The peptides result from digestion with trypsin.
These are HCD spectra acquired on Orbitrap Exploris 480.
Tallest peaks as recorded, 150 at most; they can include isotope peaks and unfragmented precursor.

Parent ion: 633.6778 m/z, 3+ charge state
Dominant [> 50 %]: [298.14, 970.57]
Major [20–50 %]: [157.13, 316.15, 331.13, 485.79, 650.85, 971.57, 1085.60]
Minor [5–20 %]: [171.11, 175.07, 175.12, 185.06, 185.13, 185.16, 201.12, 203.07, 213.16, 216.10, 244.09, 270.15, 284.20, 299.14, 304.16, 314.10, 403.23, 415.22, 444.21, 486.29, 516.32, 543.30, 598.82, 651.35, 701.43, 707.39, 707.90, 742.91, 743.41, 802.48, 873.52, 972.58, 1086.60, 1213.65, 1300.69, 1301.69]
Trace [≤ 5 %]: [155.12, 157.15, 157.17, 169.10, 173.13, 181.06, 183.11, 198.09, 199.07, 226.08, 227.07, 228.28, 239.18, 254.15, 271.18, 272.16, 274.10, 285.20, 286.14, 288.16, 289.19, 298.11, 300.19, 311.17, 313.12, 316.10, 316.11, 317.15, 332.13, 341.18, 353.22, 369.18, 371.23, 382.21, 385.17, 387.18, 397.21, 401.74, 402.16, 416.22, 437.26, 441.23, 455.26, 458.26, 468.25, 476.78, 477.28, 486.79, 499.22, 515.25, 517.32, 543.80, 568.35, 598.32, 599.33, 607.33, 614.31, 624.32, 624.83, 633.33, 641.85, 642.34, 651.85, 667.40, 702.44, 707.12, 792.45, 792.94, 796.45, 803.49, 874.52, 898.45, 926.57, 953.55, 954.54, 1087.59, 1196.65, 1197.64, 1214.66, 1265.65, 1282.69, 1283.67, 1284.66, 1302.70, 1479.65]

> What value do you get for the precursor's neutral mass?
The neutral mass is 1898.012 Da, from (m/z − 1.00728) × 3.

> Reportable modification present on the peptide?
Yes. Reportable: carbamidomethylation on K13.

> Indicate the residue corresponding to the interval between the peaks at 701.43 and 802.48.
The distance between the peaks is 101.05, which fits the residue mass of threonine (T), 101.05.

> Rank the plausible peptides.
DSLVAISQDPATK(cam)IVER
Probability: 0.90

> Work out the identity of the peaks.
970.57  y8
298.14  b3-H2O
485.79  y8++
971.57  y8 isotope
316.15  b3
1085.60  y9
331.13  internal SQD
157.13  internal AI-CO
650.85  y11++
203.07  b2
486.29  y8++ isotope
216.10  internal SQ
1300.69  y11
802.48  y6
1086.60  y9 isotope
185.13  internal AI
415.22  b4
175.12  y1
651.35  y11++ isotope
403.23  y3
270.15  internal PAT
1301.69  y11 isotope
701.43  y5
175.07  a2
873.52  y7
598.82  y10-NH3++
516.32  y4
299.14  b3-H2O isotope
185.16  internal LV-CO
171.11  internal VA
972.58  y8 2nd isotope
201.12  internal SL
543.30  y9++
284.20  internal LVA
742.91  y13++
304.16  y2
244.09  internal QD
213.16  internal LV
743.41  y13++ isotope
707.39  y12++
185.06  b2-H2O
444.21  internal ISQD
707.90  y12++ isotope
1213.65  y10
803.49  y6 isotope
272.16  internal AIS
543.80  y9++ isotope
288.16  a3
173.13  internal SL-CO
598.32  y10-H2O++
1214.66  y10 isotope
169.10  internal PA
317.15  b3 isotope
599.33  y10-NH3++ isotope
607.33  y10++
1302.70  y11 2nd isotope
874.52  y7 isotope
476.78  y8-H2O++
332.13  internal SQD isotope
792.45  y14++
953.55  y8-NH3
468.25  b5-H2O
300.19  internal SLV
1283.67  y11-NH3
198.09  internal SQ-H2O
437.26  y7++
313.12  internal SQD-H2O
651.85  y11++ 2nd isotope
642.34  y11-NH3++
455.26  internal PATK(cam)
517.32  y4 isotope
371.23  internal SLVA
568.35  internal PATK(cam)I
702.44  y5 isotope
285.20  internal LVA isotope
477.28  y8-H2O++ isotope
183.11  internal SL-H2O
397.21  b4-H2O
1282.69  y11-H2O
416.22  b4 isotope
385.17  internal DPAT
401.74  y6++
254.15  internal AIS-H2O

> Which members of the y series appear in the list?
y1, y2, y3, y4, y5, y6, y7, y8, y9, y10, y11, y12, y13 and y14.